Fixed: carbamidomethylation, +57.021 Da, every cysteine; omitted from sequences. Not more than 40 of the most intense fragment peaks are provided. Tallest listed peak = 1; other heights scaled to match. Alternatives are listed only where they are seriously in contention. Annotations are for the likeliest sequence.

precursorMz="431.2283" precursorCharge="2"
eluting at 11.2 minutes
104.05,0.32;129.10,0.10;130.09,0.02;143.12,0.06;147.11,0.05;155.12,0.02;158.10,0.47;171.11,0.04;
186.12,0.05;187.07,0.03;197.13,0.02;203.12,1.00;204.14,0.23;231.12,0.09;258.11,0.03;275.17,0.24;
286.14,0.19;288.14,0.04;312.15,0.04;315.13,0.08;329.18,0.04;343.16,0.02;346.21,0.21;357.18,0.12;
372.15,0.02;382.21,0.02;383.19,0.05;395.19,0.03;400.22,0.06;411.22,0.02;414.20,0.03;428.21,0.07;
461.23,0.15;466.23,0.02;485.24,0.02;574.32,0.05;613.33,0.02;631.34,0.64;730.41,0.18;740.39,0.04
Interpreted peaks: 147.11: y1+, 204.14: y2+, 275.17: y3+, 346.21: y4+, 461.23: y5+, 574.32: y6+, 631.34: y7+, 730.41: y8+, 231.12: b2+, 288.14: b3+, 129.10: y1-H2O+, 130.09: y1-NH3+, 186.12: y2-H2O+, 329.18: y4-NH3+, 613.33: y7-H2O+, 203.12: a2+, 143.12: internal-GL-CO, 171.11: internal-GL, 187.07: internal-DA, 258.11: internal-DAA, 286.14: internal-GLD, 315.13: internal-DAAG, 357.18: internal-GLDA, 104.05: immonium M
Best hit: MVGLDAAGK (confidence 99%)
Calculated monoisotopic mass: 860.4426 Da | Error: -0.6 ppm | Backbone bonds with an ion: 8 of 8 | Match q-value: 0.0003

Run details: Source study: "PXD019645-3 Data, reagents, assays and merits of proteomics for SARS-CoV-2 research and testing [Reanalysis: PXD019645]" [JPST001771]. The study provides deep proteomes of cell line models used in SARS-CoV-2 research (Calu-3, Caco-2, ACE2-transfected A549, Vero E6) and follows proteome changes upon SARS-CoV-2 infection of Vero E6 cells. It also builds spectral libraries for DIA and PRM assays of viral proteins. Sample details: material: cells. The protease here was trypsin. Analysis was carried out on Orbitrap Fusion Lumos.